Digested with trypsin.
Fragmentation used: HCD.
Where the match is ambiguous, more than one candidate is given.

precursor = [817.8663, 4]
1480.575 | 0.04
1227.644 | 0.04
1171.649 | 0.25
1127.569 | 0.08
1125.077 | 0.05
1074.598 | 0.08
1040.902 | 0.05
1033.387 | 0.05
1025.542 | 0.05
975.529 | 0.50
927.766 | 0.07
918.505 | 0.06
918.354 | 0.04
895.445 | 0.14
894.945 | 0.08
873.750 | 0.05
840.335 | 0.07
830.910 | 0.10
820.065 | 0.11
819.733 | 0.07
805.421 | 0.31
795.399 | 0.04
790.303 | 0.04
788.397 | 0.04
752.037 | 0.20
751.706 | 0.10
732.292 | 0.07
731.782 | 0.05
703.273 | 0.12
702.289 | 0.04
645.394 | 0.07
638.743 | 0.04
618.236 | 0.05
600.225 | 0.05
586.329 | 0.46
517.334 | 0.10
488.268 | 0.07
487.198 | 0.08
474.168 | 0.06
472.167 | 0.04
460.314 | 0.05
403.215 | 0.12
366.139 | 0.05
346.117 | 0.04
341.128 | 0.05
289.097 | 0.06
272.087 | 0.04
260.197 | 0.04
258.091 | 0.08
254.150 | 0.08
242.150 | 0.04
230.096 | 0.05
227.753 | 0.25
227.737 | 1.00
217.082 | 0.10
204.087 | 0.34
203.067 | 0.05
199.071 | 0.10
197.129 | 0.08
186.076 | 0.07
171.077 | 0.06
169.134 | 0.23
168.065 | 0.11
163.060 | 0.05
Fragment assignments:
- 260.20: y2 +IK
- 460.31: y4 +SL
- 517.33: y5 +G
- 645.39: y6 +Q
- 805.42: y7 +C(cam)
- 403.22: y7^2
- 918.51: y8 +L
- 975.53: y9 +G
- 488.27: y9^2
- 1074.60: y10 +V
- 1171.65: y11 +P
- 586.33: y11^2
- 795.40: y15^2
- 830.91: y16^2 +A
- 894.95: y17^2 +Q
- 217.08: b2 +ES
- 474.17: b4 +PC(cam)
- 703.27: b6 +TQ
- 790.30: b7 +S
- 918.35: b8 +Q
- 1033.39: b9 +D
- 1480.58: b13
- 788.40: y7-17
- 199.07: b2-18
- 169.13: int. PV-28
- 197.13: int. PV
- 203.07: int. DS
- 230.10: int. PC(cam)-28
- 242.15: int. LQ
- 254.15: int. PVG
- 258.09: int. PC(cam)
- 289.10: int. C(cam)Q
- 346.12: int. C(cam)QG
- 487.20: int. PC(cam)TQ
- 702.29: int. PC(cam)TQSQ
- 895.45: y17^2 M+1
Sequence: ESPC(cam)TQSQDSC(cam)SLQASDSEPVGLC(cam)QGSLIK
How sure: high, 99%
Runners-up: none found
Modifications: carbamidomethylation on C4, carbamidomethylation on C11 and carbamidomethylation on C24; Bond coverage: 18 of 29; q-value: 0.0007; Order not shown by the fragments: E1-S2, P3-C4, T5-Q6, S10-L13, S16-E19, S27-L28, I29-K30